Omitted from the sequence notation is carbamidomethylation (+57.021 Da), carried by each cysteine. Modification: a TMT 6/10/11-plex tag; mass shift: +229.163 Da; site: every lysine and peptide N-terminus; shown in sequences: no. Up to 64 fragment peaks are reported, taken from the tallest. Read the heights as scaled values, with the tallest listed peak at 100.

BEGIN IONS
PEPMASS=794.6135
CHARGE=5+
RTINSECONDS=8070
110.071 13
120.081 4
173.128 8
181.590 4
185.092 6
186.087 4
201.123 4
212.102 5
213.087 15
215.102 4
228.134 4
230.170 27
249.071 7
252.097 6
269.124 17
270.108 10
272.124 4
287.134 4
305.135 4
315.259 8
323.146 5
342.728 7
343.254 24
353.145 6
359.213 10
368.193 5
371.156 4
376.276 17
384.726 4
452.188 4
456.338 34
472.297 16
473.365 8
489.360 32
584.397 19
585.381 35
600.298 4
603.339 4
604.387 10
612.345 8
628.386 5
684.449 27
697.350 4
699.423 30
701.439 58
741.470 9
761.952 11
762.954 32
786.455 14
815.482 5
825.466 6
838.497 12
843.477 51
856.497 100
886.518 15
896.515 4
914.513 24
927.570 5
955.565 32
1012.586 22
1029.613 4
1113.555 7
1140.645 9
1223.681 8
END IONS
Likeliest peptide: LLQDSGAPDGTLNVIHGQHEAVNFICDHPDIK (prob. 90%)
Modifications: only the fixed ones; Molecular formula: C168[13C]8H276N46[15N]2O54S; Precursor mass error: +1.4 ppm; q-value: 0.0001; Precursor neutral mass: 3968.031 Da; Residues whose order the peaks leave open: P8-I25, C26-D27
Peak assignments:
| m/z | ion |
|---|---|
| 110.071 | immonium H |
| 120.081 | immonium F |
| 185.092 | internal-PD-CO |
| 186.087 | internal-GQ |
| 213.087 | internal-PD |
| 228.134 | internal-LN |
| 230.170 | tag ion |
| 270.108 | internal-PDG |
| 315.259 | a(1) |
| 323.146 | internal-HGQ |
| 343.254 | b(1) |
| 371.156 | internal-PDGT |
| 376.276 | y(1) |
| 452.188 | internal-GQHE |
| 456.338 | b(2) |
| 489.360 | y(2) |
| 584.397 | b(3) |
| 604.387 | y(3) |
| 699.423 | b(4) |
| 701.439 | y(4) |
| 786.455 | b(5) |
| 815.482 | a(6) |
| 825.466 | b(6)-H2O |
| 838.497 | y(5) |
| 843.477 | b(6) |
| 886.518 | a(7) |
| 914.513 | b(7) |
| 1113.555 | y(7) |

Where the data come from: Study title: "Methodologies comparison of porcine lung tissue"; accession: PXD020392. Origin (species): Sus scrofa domesticus. Experimental condition: material: lung tissue; tmt mix: control and hydrogen sulfide inhalation lung samples; fraction: fraction 4. Protease for the digest: trypsin. Precursors were fragmented using HCD; instrument: Orbitrap Fusion Lumos.